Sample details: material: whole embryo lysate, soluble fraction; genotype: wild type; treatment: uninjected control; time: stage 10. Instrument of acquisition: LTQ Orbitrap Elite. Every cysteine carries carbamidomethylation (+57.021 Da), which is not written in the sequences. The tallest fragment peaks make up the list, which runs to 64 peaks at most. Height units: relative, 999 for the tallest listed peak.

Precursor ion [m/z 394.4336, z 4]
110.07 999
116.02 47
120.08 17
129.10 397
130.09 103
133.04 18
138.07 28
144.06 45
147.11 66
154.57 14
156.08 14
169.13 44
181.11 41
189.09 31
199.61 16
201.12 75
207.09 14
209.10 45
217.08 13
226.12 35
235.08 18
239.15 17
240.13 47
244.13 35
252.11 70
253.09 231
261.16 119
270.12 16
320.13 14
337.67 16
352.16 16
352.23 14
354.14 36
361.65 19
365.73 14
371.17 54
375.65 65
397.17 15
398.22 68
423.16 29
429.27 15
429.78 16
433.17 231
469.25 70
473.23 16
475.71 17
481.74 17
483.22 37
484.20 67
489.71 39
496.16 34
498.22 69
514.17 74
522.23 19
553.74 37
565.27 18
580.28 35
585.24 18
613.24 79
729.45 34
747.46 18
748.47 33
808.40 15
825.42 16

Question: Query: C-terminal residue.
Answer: Lysine (K)

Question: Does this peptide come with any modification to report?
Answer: None.

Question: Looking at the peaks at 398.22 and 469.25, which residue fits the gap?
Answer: Here the gap is 71.03, a match for alanine (A) with its residue mass of 71.04.

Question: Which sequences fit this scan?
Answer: HDTCVHDLQAHNK (high, 99%)

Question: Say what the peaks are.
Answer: 110.07 is imm(H) | 129.10 is y1-H2O | 253.09 is b2 | 433.17 is b7 2+ | 261.16 is y2 | 130.09 is y1-NH3 | 613.24 is b5 | 514.17 is b4 | 469.25 is y4 | 252.11 is int HN | 498.22 is int TCVH | 398.22 is y3 | 147.11 is y1 | 375.65 is b6 2+ | 209.10 is int AH | 181.11 is int AH-CO | 489.71 is b8 2+ | 553.74 is b9 2+ | 354.14 is b3 | 244.13 is y2-NH3 | 580.28 is y5-NH3 | 496.16 is b4-H2O | 189.09 is int DT-CO | 585.24 is a5 | 133.04 is imm(C(cam)) | 235.08 is b2-H2O | 481.74 is y8 2+ | 199.61 is y3 2+ | 352.16 is int VHD | 825.42 is y7 | 473.23 is y8-NH3 2+ | 808.40 is y7-NH3 | 217.08 is int DT

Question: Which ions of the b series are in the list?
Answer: b2, b3, b4, b5, b6, b7, b8 and b9.

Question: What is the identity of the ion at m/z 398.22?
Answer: The signal at m/z 398.22 corresponds to y3, namely the last 3 residues (HNK), charge 1+.

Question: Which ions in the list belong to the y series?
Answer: y1, y2, y3, y4, y7 and y8.

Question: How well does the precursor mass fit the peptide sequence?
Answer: Using the theoretical m/z of 394.4337, one obtains an error of -0.2 ppm.